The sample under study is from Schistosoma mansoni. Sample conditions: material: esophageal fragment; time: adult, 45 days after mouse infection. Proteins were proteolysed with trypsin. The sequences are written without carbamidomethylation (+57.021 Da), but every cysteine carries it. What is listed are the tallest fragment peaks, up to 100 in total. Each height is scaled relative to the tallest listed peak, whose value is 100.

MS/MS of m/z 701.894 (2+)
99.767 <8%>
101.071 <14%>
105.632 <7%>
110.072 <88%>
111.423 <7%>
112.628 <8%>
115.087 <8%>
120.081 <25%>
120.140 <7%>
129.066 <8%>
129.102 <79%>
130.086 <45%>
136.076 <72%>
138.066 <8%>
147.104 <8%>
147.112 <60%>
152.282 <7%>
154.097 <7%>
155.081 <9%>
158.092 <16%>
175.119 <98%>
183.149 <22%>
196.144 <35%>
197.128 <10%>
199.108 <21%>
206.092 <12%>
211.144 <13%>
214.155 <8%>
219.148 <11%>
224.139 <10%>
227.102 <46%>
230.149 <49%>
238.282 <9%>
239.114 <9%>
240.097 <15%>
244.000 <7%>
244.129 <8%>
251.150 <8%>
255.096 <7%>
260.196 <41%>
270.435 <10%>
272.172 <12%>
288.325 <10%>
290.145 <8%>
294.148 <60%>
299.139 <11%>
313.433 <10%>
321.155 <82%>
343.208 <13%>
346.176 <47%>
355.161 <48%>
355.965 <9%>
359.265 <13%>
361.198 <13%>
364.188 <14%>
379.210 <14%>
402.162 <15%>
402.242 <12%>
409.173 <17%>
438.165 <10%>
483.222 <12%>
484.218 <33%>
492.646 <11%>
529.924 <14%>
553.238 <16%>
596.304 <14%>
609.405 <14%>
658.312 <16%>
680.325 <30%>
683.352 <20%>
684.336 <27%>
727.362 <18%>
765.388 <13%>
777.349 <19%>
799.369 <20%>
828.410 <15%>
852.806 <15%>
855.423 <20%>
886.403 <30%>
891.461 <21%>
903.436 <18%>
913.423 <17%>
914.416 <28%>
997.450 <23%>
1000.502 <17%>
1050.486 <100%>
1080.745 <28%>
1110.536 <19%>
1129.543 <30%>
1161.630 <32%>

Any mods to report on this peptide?
No modification to report.

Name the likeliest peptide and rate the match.
QIHTAQDHIVIK
Certainty: confident, 99%
Competing matches: none

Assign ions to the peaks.
| m/z | ion |
|---|---|
| 147.11 | y1+ +K |
| 260.20 | y2+ +I |
| 359.27 | y3+ +V |
| 609.41 | y5+ +HI |
| 1161.63 | y10+ |
| 379.21 | b3+ +QIH |
| 129.10 | y1-H2O+ |
| 130.09 | y1-NH3+ |
| 224.14 | b2-H2O+ |
| 361.20 | b3-H2O+ |
| 777.35 | b7-NH3+ |
| 913.42 | b8-H2O+ |
| 914.42 | b8-NH3+ |
| 101.07 | a1+ |
| 214.16 | a2+ |
| 110.07 | immonium H |
Likely interfering peptide: LPEQQQGTLDM[Oxidation]K/2 at m/z 702.35, with b2+ 211.14, y2+ 294.15, y3+ 409.17, b5+ 596.30, y6+ 680.33, b10+ 1110.54